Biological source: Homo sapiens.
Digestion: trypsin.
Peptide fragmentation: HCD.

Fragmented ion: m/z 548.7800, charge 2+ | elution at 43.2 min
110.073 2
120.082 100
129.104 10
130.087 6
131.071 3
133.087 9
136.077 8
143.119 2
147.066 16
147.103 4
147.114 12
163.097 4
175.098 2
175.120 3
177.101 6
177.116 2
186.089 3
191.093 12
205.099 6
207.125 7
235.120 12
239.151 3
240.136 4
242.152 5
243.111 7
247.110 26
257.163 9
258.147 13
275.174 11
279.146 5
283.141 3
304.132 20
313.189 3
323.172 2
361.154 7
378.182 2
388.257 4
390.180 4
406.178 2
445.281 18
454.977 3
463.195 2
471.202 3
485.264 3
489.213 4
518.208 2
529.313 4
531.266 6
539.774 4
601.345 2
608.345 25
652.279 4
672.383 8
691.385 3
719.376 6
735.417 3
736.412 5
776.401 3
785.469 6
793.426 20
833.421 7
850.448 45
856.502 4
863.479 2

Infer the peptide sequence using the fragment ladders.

The uncharged mass of the precursor at m/z 548.7800 (2+) is 1095.545 Da.

y-ion ladder, read starting at the C-terminus, from H2O plus a proton (19.018):
y1 147.114: +128.096 = K
y2 275.174: +128.060 = Q
y3 388.257: +113.083 = L/I
y4 445.281: +57.024 = G
y5 608.345: +163.064 = Y
y6 736.412: +128.067 = Q
y7 793.426: +57.014 = G
y8 850.448: +57.022 = G
What is left from the last y ion to MH+: 246.10 = a gap, perhaps M(+15.99) + V

b series | from N-terminus | start H+ (1.007):
b2 247.110: +246.103 = a gap, perhaps M(+15.99) + V
b3 304.132: +57.022 = G
b4 361.154: +57.022 = G
b5 489.213: +128.059 = Q
b6 652.279: +163.066 = Y

These singly charged ions give only part of the sequence: <gap 246.103>GGQYGLQK. I and L are not distinguished.

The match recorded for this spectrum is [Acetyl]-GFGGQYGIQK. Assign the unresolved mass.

[Acetyl]-GF accounts for the 246.103 gap (calc. 246.100).
Total: 1095.535 Da calculated, 1095.545 Da from the precursor.

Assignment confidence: 0.99
Peak labels: y1 147.11; y2 275.17; y3 388.26; y4 445.28; y5 608.35; y6 736.41; y7 793.43; y8 850.45; b2 247.11; b3 304.13; b4 361.15; b5 489.21; b6 652.28; y1-H2O 129.10; y1-NH3 130.09; y2-H2O 257.16; y2-NH3 258.15; y6-NH3 719.38; y7-NH3 776.40; y8-NH3 833.42; b5-H2O 471.20; precursor-H2O^2 539.77; int GQ 186.09; int FG 205.10; int IQ 242.15; int GGQ 243.11; int FGGQ 390.18; int GGQY 406.18; imm. F 120.08; imm. Y 136.08